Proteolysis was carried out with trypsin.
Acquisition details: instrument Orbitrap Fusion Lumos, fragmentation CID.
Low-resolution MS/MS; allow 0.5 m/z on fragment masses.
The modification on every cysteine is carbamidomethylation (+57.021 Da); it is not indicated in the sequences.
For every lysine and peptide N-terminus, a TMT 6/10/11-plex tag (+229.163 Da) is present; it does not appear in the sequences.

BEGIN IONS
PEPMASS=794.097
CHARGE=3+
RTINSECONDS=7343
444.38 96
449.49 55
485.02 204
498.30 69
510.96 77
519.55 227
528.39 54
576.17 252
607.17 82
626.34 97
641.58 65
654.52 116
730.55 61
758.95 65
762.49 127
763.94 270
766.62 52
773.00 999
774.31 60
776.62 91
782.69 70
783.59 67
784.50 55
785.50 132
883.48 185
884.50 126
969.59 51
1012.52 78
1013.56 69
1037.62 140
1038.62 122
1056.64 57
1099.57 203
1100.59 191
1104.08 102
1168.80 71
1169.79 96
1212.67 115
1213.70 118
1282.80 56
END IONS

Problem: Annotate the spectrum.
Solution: y4 = 498.30 | y5 = 626.34 | y8 = 883.48 | y9 = 1012.52 | y10 = 1099.57 | y11 = 1212.67 | y11++ = 607.17 | b2 = 444.38 | b4 = 654.52 | b5 = 783.59 | b7++ = 485.02 | b8++ = 528.39 | b9 = 1168.80 | b10++ = 641.58 | b19++ = 1104.08 | b8-H2O = 1037.62 | y8 M+1 = 884.50

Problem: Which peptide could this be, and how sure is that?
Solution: TLPLENASILSEGSLQEGHR
Match probability: 99%
Also possible: -

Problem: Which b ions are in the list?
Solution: b2, b4, b5, b7, b8, b9, b10 and b19.

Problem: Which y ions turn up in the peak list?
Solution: y4, y5, y8, y9, y10 and y11.

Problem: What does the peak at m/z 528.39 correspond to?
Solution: The signal at m/z 528.39 corresponds to b8++, namely the first 8 residues (TLPLENAS), charge 2+.

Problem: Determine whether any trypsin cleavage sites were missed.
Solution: No.